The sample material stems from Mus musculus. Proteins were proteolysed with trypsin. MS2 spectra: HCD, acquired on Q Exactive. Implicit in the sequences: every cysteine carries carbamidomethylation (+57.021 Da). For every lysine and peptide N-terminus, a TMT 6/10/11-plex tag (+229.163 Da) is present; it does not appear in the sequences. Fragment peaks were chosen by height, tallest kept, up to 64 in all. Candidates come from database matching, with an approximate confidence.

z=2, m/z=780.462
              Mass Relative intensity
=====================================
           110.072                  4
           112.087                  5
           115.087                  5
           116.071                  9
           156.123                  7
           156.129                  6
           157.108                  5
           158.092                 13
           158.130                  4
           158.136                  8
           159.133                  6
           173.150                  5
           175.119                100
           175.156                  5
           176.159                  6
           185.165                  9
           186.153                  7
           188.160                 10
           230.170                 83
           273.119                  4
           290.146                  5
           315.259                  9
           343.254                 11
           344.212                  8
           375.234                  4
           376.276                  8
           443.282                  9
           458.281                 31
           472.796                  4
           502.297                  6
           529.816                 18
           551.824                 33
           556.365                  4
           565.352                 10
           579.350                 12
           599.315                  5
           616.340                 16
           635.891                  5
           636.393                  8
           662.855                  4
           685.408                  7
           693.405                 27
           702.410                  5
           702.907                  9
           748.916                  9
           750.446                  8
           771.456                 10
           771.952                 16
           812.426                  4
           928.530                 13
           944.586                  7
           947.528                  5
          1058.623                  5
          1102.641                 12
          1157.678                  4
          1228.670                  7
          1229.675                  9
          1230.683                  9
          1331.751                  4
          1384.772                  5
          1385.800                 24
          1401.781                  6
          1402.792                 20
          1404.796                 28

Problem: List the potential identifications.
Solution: LDKENVLDR (99%)

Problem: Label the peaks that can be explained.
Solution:
| m/z | ion |
|---|---|
| 175.119 | y1+ |
| 230.170 | tag ion |
| 551.824 | y7++ |
| 458.281 | b2+ |
| 693.405 | b8++ |
| 1385.800 | b8+ |
| 529.816 | b5++ |
| 616.340 | y5+ |
| 771.952 | parent-NH3++ |
| 158.092 | y1-NH3+ |
| 579.350 | b6++ |
| 1102.641 | y7+ |
| 343.254 | b1+ |
| 771.456 | parent-H2O++ |
| 315.259 | a1+ |
| 636.393 | b7++ isotope |
| 944.586 | b4+ |
| 502.297 | y4+ |
| 635.891 | b7++ |
| 290.146 | y2+ |
| 112.087 | immonium R-NH3 |
| 157.108 | y1-H2O+ |
| 599.315 | y5-NH3+ |
| 1058.623 | b5+ |
| 472.796 | b4++ |
| 273.119 | y2-NH3+ |